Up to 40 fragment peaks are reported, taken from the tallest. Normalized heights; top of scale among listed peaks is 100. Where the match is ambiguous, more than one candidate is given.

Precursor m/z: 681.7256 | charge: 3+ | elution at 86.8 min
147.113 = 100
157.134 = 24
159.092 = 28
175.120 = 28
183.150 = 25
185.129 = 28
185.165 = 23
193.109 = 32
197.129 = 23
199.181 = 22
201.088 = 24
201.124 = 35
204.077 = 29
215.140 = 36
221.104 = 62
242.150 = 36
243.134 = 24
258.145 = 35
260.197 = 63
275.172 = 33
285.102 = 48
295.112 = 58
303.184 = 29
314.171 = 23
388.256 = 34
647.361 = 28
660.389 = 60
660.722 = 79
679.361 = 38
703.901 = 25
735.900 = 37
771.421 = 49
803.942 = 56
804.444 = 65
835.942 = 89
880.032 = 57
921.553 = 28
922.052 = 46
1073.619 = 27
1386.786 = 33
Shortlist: {"HM[Oxidation]ALELFRPFVIAELIK": "good, 90%"}
Mods: oxidation on M2
Theoretical neutral mass: 2042.1387 Da
Backbone bonds with an ion: 7 of 16
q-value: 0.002
Measured neutral mass: 2042.155 Da
Residues whose order the peaks leave open: H1-M2, A3-V11
Ion assignments: 147.113 [y1], 221.104 [b2-CH4SO], 260.197 [y2], 285.102 [b2], 314.171 [ALE internal], 660.389 [prec-CH4SO+++], 660.722 [prec-CH4SO+++ 13C], 679.361 [b11++], 735.900 [b12++], 771.421 [b13++], 835.942 [b14++], 880.032 [y15++]

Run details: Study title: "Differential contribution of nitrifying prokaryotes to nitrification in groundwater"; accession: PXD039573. Conditions of this sample: material: groundwater filter biomass (0.2 µm); setting: karstic carbonate rock aquifer groundwater; extract: phenol-chloroform protein extract, in-gel tryptic digest. Protease for the digest: trypsin. Spectra from Q Exactive HF, fragmentation method HCD.